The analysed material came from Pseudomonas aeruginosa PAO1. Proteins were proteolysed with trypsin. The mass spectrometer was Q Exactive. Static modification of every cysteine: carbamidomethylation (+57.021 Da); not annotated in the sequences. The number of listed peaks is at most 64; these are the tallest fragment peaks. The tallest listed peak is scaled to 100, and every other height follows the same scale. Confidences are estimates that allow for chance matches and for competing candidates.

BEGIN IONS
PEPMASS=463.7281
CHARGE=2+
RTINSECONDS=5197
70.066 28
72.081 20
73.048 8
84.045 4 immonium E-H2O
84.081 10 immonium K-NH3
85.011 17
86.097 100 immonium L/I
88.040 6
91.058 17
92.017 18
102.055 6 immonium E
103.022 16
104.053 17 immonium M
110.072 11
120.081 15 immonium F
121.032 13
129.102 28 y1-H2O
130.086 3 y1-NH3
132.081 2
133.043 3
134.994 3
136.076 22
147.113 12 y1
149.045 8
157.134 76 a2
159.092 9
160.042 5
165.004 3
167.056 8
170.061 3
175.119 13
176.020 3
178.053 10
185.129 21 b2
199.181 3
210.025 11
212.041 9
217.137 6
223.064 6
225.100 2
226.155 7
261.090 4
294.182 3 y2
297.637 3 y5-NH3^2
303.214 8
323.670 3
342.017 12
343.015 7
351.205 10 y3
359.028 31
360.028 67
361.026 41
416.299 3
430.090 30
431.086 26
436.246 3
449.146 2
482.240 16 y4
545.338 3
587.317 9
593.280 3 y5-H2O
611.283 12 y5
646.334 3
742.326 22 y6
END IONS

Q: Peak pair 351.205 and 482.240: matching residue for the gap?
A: The spacing of 131.035 matches methionine (M), whose residue mass is 131.040.

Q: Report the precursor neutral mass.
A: M = (m/z − 1.00728) × 2 = 925.442 Da.

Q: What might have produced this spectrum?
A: ALMEMGFK (confidence 0.99)

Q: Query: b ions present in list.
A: b2.